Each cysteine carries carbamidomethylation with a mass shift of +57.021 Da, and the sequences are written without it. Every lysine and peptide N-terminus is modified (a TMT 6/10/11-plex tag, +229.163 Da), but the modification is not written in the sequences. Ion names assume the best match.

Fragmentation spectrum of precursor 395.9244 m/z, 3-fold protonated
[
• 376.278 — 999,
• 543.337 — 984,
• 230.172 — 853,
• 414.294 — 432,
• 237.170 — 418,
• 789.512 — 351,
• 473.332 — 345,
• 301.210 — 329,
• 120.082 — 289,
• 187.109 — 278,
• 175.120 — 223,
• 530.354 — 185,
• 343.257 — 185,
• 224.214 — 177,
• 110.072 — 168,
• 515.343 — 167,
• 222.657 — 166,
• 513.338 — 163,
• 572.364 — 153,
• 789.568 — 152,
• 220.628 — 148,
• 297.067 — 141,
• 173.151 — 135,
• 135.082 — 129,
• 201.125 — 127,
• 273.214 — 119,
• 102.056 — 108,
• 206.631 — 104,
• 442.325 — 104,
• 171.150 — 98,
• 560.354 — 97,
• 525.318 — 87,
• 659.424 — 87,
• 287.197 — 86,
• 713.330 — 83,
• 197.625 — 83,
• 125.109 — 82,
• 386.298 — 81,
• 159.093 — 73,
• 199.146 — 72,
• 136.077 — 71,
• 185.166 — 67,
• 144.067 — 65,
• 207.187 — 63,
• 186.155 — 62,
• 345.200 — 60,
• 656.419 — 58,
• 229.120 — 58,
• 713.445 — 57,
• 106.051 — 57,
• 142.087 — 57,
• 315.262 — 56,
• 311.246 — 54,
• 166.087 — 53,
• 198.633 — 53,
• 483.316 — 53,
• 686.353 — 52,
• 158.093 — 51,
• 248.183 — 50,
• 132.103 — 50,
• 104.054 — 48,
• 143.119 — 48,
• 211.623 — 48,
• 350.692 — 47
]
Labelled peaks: 376.278 (y1), 473.332 (y2), 237.170 (y2++), 530.354 (y3), 301.210 (b1), 414.294 (b2), 543.337 (b3), 656.419 (b4), 713.445 (b5), 273.214 (a1), 386.298 (a2), 515.343 (a3), 102.056 (E immonium), 230.172 (tag ion)
Top candidate: ALELGPK
How sure: almost certain, 99%
Mods: only the fixed ones
Theoretical neutral mass: 1184.7535 Da
Matched intensity: 49%
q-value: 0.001
Source protein: LysR family transcriptional regulator (phcA, Q0K702)
Location: 64-70
Protein's organism: Cupriavidus necator
Neutral mass: 1184.751 Da

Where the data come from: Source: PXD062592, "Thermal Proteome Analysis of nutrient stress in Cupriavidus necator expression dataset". This sample is of Cupriavidus necator H16 origin. The sample: strain: H16; material: cells. The enzyme used for digestion was trypsin. Instrument used: Q Exactive. Fragment m/z values are singly charged equivalents where a charge could be assigned, and as recorded otherwise.